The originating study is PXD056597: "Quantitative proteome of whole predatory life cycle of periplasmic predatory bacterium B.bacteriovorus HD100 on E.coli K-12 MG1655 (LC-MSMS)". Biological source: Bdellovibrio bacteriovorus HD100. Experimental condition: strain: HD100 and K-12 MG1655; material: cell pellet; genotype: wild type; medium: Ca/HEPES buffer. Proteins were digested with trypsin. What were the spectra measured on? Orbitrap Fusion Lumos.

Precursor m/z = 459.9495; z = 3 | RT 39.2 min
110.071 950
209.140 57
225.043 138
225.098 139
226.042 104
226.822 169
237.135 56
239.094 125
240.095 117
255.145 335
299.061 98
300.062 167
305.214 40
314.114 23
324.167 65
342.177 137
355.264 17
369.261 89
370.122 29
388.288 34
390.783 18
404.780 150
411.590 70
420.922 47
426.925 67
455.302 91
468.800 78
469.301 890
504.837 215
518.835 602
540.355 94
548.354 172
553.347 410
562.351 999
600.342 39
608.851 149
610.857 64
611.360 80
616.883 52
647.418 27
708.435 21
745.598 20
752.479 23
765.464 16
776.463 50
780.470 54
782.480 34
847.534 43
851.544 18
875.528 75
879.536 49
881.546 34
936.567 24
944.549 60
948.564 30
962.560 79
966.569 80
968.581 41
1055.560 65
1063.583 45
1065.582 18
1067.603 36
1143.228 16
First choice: [TMTpro]-K[TMTpro]AEVSHV - high
Modified residues: a TMTpro tag on the N-terminus and a TMTpro tag on K1; Molecular formula: C49[13C]14H106N12[15N]4O17; Explained intensity: 60%; Bonds covered: 5 of 6; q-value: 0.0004; Measured neutral mass: 1376.827 Da; Residues whose order the peaks leave open: H6-V7
Ion assignments: 562.35 [b5(2+)] | 110.07 [H immonium] | 469.30 [b3(2+)] | 518.84 [b4(2+)] | 553.35 [b5-18(2+)] | 255.15 [y2] | 404.78 [b2(2+)] | 225.10 [SH internal] | 342.18 [y3] | 369.26 [b1(2+)] | 324.17 [y3-18] | 237.14 [y2-18] | 305.21 [cleaved tag]